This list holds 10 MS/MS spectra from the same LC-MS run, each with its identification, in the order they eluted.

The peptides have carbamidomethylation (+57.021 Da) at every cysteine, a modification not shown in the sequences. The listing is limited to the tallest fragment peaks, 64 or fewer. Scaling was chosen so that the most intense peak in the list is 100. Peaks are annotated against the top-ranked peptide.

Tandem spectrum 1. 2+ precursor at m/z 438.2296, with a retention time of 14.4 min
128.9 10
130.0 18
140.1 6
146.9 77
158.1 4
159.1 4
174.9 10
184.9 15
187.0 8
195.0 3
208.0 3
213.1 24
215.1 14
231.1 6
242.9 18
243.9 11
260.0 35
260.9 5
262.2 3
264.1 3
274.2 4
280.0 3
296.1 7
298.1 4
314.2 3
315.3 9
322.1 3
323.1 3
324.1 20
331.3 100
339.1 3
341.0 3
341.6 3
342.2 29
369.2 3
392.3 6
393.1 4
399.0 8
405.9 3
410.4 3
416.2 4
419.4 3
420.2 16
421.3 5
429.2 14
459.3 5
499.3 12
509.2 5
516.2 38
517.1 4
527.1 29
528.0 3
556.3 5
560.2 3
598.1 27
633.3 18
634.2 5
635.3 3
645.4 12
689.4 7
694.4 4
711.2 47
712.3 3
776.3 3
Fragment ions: y1-NH3 130.0, y1 146.9, b2-H2O 213.1, b2 231.1, y2 260.0, y3 331.3, b3-H2O 342.2, b4-H2O 399.0, p-H2O++ 429.2, y4 459.3, y5 516.2, b5-H2O 527.1, b6-H2O 598.1, y6 645.4, b7-H2O 711.2
Ranking:
1) ETEGQALK (high, 99%)
Molecular formula: C36H62N10O15; Bonds covered: 6 of 7

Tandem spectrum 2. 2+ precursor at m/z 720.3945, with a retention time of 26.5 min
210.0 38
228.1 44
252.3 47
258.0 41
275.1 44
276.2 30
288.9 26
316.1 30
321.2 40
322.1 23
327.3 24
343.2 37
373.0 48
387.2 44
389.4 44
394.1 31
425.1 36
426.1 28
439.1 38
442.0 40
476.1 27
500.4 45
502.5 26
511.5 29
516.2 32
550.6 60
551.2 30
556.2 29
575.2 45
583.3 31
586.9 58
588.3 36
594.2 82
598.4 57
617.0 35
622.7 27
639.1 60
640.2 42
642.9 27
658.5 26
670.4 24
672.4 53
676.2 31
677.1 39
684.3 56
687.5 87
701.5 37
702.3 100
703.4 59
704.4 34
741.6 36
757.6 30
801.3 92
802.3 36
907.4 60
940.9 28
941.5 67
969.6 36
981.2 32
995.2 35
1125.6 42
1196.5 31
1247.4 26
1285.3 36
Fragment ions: y2-H2O 228.1, y6 639.1, b8 801.3, b8 M+1 802.3, b10 969.6, y11 1125.6, y12 1196.5, b13-H2O 1247.4
Ranking:
1) RSATNGLTPAPQAR (fairly high, 90%)
Molecular formula: C59H102N22O20; Bonds covered: 4 of 13

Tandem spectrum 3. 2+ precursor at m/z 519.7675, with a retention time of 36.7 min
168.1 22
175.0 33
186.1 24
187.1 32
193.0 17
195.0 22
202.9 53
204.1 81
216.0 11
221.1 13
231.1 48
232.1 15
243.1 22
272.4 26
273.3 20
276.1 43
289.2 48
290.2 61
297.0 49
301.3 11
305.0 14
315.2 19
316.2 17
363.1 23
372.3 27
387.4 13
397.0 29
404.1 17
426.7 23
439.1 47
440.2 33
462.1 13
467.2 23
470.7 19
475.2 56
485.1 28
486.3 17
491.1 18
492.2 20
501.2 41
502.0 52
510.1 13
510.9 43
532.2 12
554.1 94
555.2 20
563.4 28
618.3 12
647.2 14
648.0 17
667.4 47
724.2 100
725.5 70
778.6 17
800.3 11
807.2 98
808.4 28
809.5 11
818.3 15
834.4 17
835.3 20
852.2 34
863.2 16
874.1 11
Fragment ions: y1 175.0, b2 187.1, y2 276.1, b3-H2O 297.0, y7++ 426.7, y3 439.1, b5-H2O 467.2, b5 485.1, p-H2O++ 510.9, y4 554.1, y4 M+1 555.2, y5 667.4, y6 724.2, y7 852.2
Ranking:
1) VSQGIDYTR (high, 99%)
Molecular formula: C44H71N13O16; Bonds covered: 7 of 8

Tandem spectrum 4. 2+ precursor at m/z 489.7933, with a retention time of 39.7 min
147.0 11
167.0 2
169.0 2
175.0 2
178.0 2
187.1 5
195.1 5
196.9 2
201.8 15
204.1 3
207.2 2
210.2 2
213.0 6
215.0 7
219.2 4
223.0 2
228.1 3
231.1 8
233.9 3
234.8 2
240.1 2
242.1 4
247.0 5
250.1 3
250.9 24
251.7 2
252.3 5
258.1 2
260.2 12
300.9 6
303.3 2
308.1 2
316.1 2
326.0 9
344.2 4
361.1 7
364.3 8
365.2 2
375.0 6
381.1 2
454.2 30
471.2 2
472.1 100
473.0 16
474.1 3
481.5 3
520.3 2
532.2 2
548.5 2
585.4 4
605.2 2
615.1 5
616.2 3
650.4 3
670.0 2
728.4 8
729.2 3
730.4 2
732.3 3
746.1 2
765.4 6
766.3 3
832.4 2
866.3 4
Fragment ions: y1 147.0, y2 204.1, a2 223.0, b2 250.9, y3-NH3 258.1, y7++ 308.1, b3 364.3, b3 M+1 365.2, y7 615.1, y8 728.4, y8 M+1 729.2
Ranking:
1) LHIAAPTAGK (high, 98%)
Molecular formula: C44H75N13O12; Bonds covered: 4 of 9

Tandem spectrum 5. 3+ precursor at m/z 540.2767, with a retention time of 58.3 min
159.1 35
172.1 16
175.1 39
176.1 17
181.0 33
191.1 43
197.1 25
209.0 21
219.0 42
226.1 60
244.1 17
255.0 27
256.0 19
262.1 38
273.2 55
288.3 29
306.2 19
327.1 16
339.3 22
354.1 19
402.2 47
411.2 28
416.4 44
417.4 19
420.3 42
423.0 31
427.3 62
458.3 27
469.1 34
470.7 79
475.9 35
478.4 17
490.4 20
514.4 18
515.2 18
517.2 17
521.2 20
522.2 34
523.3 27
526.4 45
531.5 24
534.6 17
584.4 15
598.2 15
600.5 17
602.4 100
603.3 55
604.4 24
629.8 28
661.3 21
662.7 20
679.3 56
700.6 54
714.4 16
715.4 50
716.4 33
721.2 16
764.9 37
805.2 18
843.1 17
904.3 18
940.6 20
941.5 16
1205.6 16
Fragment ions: b2 159.1, y1 175.1, b3-H2O 255.0, b3 273.2, y2 288.3, y3 416.4, b4 420.3, y8++ 470.7, y4-NH3 514.4, y5-H2O 584.4, y10++ 600.5, y5 602.4, b6-H2O 661.3, b6 679.3, y6 715.4, b8 904.3, y8 940.6
Ranking:
1) TGNM(ox)MQPQLADKIR (fairly high, 95%)
Molecular formula: C66H115N21O22S2; Bonds covered: 9 of 13

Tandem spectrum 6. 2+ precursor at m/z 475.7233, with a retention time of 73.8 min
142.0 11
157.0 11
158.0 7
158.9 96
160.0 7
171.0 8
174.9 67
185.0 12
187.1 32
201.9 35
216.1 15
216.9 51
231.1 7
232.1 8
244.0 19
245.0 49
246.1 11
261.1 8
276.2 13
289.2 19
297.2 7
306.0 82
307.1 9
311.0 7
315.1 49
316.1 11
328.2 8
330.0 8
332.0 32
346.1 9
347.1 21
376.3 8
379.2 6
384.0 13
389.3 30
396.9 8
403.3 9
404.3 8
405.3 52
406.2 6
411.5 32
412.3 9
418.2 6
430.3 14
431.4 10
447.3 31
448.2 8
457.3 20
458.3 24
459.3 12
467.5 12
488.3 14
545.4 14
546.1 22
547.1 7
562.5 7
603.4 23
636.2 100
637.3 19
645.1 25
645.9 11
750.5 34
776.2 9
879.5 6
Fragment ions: y1-H2O 157.0, imm. W 158.9, y1 174.9, b3-H2O 297.2, y2 306.0, b3 315.1, y3 405.3, y3 M+1 406.2, y6++ 411.5, b5 546.1, b5 M+1 547.1, y5 636.2, y5 M+1 637.3, b6 645.1, b6 M+1 645.9, b7 776.2
Ranking:
1) AGWCAVMR (high, 99%)
Molecular formula: C40H63N13O10S2; Bonds covered: 5 of 7

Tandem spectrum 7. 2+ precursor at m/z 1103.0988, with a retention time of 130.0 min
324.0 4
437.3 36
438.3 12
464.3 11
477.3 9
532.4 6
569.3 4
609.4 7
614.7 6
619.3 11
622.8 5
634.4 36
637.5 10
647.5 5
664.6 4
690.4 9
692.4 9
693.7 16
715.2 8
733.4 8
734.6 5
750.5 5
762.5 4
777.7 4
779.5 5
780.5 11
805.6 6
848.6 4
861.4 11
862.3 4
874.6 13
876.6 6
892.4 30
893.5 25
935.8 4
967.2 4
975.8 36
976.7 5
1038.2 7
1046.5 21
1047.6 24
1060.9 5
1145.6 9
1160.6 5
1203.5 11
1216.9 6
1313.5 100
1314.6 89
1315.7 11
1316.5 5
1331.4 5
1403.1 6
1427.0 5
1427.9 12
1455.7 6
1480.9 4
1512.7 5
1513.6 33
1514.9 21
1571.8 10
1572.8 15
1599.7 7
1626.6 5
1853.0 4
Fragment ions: y3 464.3, y5 634.4, b7 692.4, y6 733.4, b8 779.5, y8 861.4, y8 M+1 862.3, b9-H2O 874.6, b9 892.4, y19++ 975.8, y10 1046.5, y11 1145.6, b13 1216.9, y13 1313.5, y13 M+1 1314.6, b16-NH3 1455.7, y15 1513.6, b17 1571.8
Ranking:
1) AALPPEISLPAVGQGAVGIECR (high, 99%)
Molecular formula: C96H161N27O30S; Bonds covered: 11 of 21

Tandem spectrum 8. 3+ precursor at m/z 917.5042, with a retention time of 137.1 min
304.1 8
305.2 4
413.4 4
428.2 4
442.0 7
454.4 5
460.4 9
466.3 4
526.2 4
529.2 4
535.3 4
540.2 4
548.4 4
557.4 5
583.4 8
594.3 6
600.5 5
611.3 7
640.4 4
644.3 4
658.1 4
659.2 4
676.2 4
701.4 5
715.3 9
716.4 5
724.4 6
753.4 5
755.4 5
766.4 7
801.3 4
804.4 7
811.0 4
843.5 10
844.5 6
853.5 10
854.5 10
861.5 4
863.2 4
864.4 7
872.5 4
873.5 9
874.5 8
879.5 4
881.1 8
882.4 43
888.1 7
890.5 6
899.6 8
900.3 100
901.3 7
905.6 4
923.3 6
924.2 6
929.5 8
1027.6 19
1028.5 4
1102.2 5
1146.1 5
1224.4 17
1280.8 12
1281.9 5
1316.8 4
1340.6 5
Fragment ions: y3 304.1, y4 460.4, b6-H2O 594.3, y7-H2O 715.3, y8-H2O 843.5, y8-H2O M+1 844.5, b16++ 853.5, b24+++ 854.5, y8 861.5, y10-H2O 1027.6, b23++ 1224.4, b24++ 1280.8
Ranking:
1) EGTRPAVVIPTNEELVIAQDASRLTA (fairly high, 90%)
Molecular formula: C118H200N34O41; Bonds covered: 5 of 25

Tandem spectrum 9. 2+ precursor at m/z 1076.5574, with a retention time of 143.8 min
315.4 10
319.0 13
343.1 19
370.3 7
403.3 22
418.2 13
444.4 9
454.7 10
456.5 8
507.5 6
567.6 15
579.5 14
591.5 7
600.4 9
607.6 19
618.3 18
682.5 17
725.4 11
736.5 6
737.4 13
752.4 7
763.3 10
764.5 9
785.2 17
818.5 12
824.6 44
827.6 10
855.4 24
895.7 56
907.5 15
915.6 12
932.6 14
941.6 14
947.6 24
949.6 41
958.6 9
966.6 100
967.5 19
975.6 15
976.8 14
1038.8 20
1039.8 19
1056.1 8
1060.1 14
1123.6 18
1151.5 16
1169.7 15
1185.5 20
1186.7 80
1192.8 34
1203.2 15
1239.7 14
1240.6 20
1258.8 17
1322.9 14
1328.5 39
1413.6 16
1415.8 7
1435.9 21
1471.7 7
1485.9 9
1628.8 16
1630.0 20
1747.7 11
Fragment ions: b3-H2O 343.1, y4-NH3 507.5, b5-H2O 600.4, b5 618.3, y6 737.4, y7 824.6, y8 895.7, a8 932.6, y9-NH3 949.6, y9 966.6, y9 M+1 967.5, b10-NH3 1169.7, b10 1186.7, y11 1192.8, b11-H2O 1239.7, b11-NH3 1240.6, b12 1328.5, b13 1415.8, y13 1435.9, b15 1628.8
Ranking:
1) SSWQEVNELIAASNVYTIK (fairly high, 90%)
Molecular formula: C96H150N24O32; Bonds covered: 8 of 18

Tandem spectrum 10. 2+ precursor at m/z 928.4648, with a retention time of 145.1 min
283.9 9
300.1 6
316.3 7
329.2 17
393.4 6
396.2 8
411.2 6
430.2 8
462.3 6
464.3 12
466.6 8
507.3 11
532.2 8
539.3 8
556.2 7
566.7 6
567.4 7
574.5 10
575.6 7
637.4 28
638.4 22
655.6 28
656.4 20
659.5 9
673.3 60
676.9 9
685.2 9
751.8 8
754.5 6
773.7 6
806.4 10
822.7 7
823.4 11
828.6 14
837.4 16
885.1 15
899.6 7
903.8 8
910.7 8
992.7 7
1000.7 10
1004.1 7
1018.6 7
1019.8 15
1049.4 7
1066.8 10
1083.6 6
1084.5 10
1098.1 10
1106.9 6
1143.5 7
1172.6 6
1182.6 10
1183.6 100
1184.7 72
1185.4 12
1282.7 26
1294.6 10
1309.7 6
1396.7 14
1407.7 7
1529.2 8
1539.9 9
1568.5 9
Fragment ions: y2 or b4-H2O 329.2, y3 430.2, b6-H2O 556.2, b6 574.5, b7 673.3, b11 1083.6, y10 1183.6, y10 M+1 1184.7, y11 1282.7, b13-H2O 1309.7, y12 1396.7
Ranking:
1) ASTSINVPDPTPFVTYF (fairly high, 90%)
Molecular formula: C87H126N18O27; Bonds covered: 5 of 16

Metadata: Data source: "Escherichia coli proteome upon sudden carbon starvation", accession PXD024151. The sample was prepared from Escherichia coli. Sample conditions: material: cells. Digestion of the proteins employed trypsin. Instrument: LTQ Orbitrap Elite (fragmentation by CID). Fragment masses are of low resolution, good to about 0.5 m/z.